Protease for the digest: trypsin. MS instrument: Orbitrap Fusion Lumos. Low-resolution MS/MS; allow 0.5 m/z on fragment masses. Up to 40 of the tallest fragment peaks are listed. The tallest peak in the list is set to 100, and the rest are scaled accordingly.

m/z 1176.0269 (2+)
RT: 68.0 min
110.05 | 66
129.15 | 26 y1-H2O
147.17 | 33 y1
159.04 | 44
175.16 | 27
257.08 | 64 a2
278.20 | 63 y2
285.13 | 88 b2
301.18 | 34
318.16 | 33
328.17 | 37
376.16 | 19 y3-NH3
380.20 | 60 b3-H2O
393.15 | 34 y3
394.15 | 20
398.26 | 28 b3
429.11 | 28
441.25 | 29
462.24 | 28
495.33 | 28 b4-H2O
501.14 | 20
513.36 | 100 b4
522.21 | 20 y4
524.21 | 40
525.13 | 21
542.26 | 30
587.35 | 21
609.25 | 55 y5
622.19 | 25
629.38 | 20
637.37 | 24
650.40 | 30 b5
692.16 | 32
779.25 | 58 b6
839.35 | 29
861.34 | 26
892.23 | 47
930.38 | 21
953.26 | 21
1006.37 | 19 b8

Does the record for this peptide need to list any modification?
Yes, oxidation on M14.

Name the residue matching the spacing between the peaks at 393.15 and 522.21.
The difference is 129.06, which corresponds to glutamate (E), residue mass 129.04.

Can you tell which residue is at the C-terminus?
Lysine, written K.

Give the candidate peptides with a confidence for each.
HFIDHEINSIQNFM[Oxidation]SEDMK
Match confidence: 99%
Close rivals: none close

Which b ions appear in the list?
b2, b3, b4, b5, b6 and b8.

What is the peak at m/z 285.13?
The identity of the m/z 285.13 peak is b2: the first 2 residues (HF), charge 1+.

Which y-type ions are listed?
y1, y2, y3, y4 and y5.

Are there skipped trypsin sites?
No missed cleavages.